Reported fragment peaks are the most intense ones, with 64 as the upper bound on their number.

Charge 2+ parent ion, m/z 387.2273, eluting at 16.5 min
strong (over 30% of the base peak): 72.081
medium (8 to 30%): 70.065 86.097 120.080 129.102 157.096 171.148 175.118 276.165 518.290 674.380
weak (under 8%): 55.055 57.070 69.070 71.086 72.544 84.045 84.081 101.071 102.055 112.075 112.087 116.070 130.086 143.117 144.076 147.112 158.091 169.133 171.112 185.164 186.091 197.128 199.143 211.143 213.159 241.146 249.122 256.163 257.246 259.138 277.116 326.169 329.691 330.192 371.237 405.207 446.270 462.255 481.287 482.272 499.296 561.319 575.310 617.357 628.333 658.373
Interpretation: VGVIETR
Match confidence: probable, 95%
Chemical formula: C33H60N10O11; Intensity explained: 59%; Neutral mass: 772.440 Da
Fragment ions:
72.081 immonium V
84.045 immonium E-H2O
86.097 immonium L/I
102.055 immonium E
112.087 immonium R-NH3
129.102 a2+
157.096 b2+
158.091 y1-NH3+
175.118 y1+
185.164 internal VI-CO
213.159 internal VI
256.163 b3+
259.138 y2-NH3+
276.165 y2+
405.207 y3+
518.290 y4+
617.357 y5+
674.380 y6+

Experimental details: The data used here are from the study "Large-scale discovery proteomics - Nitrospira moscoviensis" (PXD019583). The sample analysed here came from Nitrospira moscoviensis. Experimental condition: run type: fraction series; strain: M-1; genome: NZ_CP011801.1; material: cells; medium: NOB mineral salts medium with nitrite; setting: membrane bioreactor, steady state; extract: soluble protein fraction, high pH reversed-phase fractionated; fraction: high pH fraction 2. Enzyme: trypsin. The experiment used Q Exactive as its mass spectrometer.